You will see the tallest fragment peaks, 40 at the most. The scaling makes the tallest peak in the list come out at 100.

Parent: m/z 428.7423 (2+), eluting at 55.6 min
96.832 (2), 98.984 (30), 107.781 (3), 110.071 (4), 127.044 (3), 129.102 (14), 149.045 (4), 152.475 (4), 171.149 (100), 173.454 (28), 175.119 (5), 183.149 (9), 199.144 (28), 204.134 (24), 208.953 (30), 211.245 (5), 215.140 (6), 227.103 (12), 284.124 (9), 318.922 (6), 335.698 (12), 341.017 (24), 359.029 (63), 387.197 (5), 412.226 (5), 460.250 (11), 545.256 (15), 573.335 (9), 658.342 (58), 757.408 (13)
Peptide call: VVLDPEGK
Reliability: 0.95
Alternatives: -
PTMs: none
Theoretical neutral mass: 855.4702 Da
Cleavages seen: 4 of 7
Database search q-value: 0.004
Source protein: DBH-like monooxygenase protein 1 (Moxd1, Q9CXI3)
Species: Mus musculus
Ion assignments:
  171.149 a2
  658.342 y6
  199.144 b2
  204.134 y2
  545.256 y5
  129.102 y1-H2O
  757.408 y7
  227.103 int. PE
  284.124 int. PEG

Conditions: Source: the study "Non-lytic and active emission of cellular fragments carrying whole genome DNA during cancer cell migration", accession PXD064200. The biological source of the sample is Mus musculus. Proteins were subjected to digestion with trypsin. The mass spectrometer was Orbitrap Fusion.